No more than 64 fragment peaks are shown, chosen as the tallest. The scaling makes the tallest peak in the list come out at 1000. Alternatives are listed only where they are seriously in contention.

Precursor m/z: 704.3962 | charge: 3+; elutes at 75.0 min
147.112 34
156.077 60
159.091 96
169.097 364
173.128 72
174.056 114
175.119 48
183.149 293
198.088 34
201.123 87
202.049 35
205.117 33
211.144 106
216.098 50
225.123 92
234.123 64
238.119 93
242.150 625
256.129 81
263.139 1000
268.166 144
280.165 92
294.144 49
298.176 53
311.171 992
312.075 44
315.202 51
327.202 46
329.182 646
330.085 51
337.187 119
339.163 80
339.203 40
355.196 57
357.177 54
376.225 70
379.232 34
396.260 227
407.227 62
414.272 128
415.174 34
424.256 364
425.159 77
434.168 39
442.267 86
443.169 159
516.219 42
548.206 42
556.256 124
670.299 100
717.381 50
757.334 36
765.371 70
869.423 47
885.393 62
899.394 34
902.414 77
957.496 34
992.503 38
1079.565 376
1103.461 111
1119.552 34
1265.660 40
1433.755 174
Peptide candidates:
- LSPIPAVPASVPLQAW(diox)HPAK | very low, 35%
Observed mass: 2110.167 Da
Labelled peaks:
ion	m/z
y(1)	147.112
imm(W)	159.091
a(2)	173.128
b(2)	201.123
b(3)-H2O	280.165
b(3)	298.176
y(3)	315.202
y(13)++	717.381
y(7)	869.423
y(9)	1079.565
y(11)	1265.660
y(13)	1433.755

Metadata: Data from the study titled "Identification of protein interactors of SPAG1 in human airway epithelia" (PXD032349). Biological source: Homo sapiens. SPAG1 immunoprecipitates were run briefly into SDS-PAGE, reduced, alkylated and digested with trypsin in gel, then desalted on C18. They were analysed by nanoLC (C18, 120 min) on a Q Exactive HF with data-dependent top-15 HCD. Protease used: trypsin. Fragmentation: HCD; instrument: Q Exactive HF.